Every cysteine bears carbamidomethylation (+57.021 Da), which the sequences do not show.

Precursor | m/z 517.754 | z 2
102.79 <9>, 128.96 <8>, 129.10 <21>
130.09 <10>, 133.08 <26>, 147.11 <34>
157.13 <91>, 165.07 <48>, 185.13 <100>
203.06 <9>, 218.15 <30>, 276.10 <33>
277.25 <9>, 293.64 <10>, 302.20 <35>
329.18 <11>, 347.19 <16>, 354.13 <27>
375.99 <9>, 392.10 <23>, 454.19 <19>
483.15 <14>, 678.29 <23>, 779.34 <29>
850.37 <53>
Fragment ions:
147.11,y1
218.15,y2
347.19,y3
678.29,y6
779.34,y7
850.37,y8
185.13,b2
129.10,y1-H2O
130.09,y1-NH3
329.18,y3-H2O
157.13,a2
Proposed peptides: {"LAATSEDEAK": "firm"}
Mods: none
Chemical formula: C42H71N11O19
Theoretical neutral mass: 1033.4928 Da
Bond coverage: 6 of 9
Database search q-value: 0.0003
From protein: Sodium/potassium-transporting ATPase subunit alpha (atp1a1a.4, Q90X33)
Position in protein: 12-21
Taxon: Danio rerio
Order not shown by the fragments: L1-A2, S5-D7

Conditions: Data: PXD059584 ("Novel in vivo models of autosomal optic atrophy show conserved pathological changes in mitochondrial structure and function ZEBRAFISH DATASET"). Taxon: Danio rerio. Experimental condition: material: larval heads. Digest: trypsin. Instrument for these spectra: Q Exactive. Where isotope peaks gave a fragment's charge, it was converted to its singly charged m/z.